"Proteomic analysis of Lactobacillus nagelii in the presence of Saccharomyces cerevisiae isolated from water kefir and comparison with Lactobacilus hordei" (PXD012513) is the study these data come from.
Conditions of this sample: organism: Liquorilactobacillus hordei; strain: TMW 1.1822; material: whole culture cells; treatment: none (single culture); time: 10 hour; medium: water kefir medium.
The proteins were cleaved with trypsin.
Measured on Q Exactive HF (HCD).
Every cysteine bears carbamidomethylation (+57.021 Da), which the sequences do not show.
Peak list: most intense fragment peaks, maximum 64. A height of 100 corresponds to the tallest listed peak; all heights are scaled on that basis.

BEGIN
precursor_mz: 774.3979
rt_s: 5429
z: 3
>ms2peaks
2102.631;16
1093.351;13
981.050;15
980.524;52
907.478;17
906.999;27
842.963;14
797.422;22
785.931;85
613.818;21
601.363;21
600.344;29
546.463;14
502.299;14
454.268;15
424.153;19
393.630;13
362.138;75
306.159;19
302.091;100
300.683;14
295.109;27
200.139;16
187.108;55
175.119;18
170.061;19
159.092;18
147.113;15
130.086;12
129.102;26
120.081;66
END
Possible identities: {"DVM(ox)FEIPSRTDVSQVVINQK": "90%"}
PTMs: oxidation on M3
Chemical formula: C100H165N27O34S
Calculated monoisotopic mass: 2320.1733 Da
Matched intensity: 56%
Cleavages seen: 6 of 19
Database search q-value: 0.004
Organism: Liquorilactobacillus hordei
Observed mass: 2320.172 Da
Stretches of unproven order: D1-M3, E5-I6, P7-V15, I17-Q19
Labelled peaks:
* 120.081 = imm(F)
* 129.102 = y1-H2O
* 130.086 = y1-NH3
* 147.113 = y1
* 187.108 = a2
* 295.109 = internal-M(ox)F
* 362.138 = b3
* 424.153 = internal-M(ox)FE
* 502.299 = y4
* 601.363 = y5
* 785.931 = y14 2+
* 906.999 = y16 2+
* 980.524 = y17 2+